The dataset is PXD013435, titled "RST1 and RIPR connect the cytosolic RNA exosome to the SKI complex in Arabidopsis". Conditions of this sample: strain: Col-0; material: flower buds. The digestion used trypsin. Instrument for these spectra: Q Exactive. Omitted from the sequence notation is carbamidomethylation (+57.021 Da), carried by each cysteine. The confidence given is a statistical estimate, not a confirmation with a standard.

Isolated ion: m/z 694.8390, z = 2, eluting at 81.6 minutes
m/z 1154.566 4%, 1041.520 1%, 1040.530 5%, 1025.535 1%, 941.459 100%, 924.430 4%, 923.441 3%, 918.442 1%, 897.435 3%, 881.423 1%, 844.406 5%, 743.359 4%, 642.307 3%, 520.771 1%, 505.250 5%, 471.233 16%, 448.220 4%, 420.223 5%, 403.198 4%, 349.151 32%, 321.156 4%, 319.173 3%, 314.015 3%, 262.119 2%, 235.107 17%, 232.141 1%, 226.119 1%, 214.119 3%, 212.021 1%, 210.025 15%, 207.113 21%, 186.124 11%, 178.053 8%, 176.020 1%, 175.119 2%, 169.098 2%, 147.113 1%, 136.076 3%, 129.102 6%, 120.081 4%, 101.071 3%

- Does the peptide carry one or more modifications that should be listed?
  Negative.

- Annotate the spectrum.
  175.119 (y1), 232.141 (y2), 319.173 (y3), 505.250 (y4), 642.307 (y5), 743.359 (y6), 844.406 (y7), 941.459 (y8), 471.233 (y8^2), 1040.530 (y9), 520.771 (y9^2), 1154.566 (y10), 235.107 (b2), 349.151 (b3), 448.220 (b4), 923.441 (y8-18), 924.430 (y8-17), 207.113 (a2), 321.156 (a3), 420.223 (a4), 186.124 (internal-NV-28), 214.119 (internal-NV), 262.119 (internal-FN), 120.081 (Imm-F)

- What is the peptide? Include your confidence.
  SFNVPTTHWSGR
Certainty: 99%

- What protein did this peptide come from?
  Pathogenesis-related thaumatin superfamily protein (At2g28790, A0A1P8B068), residues 91 to 102; the same sequence is also encoded elsewhere (other genes: 2).